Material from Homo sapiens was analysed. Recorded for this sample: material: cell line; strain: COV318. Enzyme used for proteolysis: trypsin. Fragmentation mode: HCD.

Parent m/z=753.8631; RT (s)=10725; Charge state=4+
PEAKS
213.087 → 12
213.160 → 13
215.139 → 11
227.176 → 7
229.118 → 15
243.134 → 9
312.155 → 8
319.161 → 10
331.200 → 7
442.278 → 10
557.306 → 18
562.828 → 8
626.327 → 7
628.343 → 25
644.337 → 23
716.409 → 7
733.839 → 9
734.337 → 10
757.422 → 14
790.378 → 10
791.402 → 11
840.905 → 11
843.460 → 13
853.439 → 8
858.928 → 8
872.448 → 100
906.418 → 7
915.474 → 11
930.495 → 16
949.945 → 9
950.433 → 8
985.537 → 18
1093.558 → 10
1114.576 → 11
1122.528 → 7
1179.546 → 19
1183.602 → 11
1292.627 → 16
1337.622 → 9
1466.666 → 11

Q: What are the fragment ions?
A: 215.139 is int TI, 229.118 is int LD, 243.134 is int IE, 319.161 is y3+, 442.278 is b4+, 557.306 is b5+, 626.327 is b6-H2O+, 644.337 is b6+, 733.839 is y13++, 734.337 is y13++ iso1, 757.422 is b7+, 790.378 is y14++, 840.905 is y15++, 843.460 is y8+, 872.448 is b8+, 906.418 is y16++, 930.495 is y9+, 949.945 is y17++, 985.537 is b9+, 1093.558 is y10+, 1114.576 is b10+, 1183.602 is b11-H2O+, 1337.622 is y12+, 1466.666 is y13+

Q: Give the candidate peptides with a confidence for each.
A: RSVVDSLDIESMTIEDEYSGPKLEDGK (confident, 99%)

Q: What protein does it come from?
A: Serine/threonine-protein phosphatase 5 (PPP5C, P53041), residues 159 to 185.